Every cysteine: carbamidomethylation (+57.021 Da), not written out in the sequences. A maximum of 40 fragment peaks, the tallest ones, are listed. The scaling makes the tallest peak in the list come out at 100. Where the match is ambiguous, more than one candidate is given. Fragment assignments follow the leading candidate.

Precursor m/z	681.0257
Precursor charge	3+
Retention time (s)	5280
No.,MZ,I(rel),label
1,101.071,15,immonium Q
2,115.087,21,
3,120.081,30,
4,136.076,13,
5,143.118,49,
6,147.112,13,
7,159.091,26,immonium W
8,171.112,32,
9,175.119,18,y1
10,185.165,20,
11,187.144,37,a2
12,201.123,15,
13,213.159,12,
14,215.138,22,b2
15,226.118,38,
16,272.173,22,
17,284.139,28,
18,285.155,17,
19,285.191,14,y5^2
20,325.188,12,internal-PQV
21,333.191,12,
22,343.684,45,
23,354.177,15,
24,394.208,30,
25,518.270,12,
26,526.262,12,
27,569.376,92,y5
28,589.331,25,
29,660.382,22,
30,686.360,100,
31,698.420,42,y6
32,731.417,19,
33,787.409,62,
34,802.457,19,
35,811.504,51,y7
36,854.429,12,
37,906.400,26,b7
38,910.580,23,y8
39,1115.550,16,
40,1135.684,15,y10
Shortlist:
1) TLWEM(ox)QTPQVIEPALLR - 70%
2) TLW(ox)EMQTPQVIEPALLR - 20%
Localization is not certain.

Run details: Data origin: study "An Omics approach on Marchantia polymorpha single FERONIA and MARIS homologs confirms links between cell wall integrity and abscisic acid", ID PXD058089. The sample was sourced from Marchantia polymorpha. Sample conditions: run type: fraction series; material: thallus with rhizoids; pooled conditions: Tak-1, Tak-2, Mpfer-1, Mpmri-1; extract: strong cation exchange fractionation; fraction: SCX fraction 8. Protease for the digest: trypsin. The measurements used Q Exactive Plus as the mass spectrometer and HCD for fragmentation.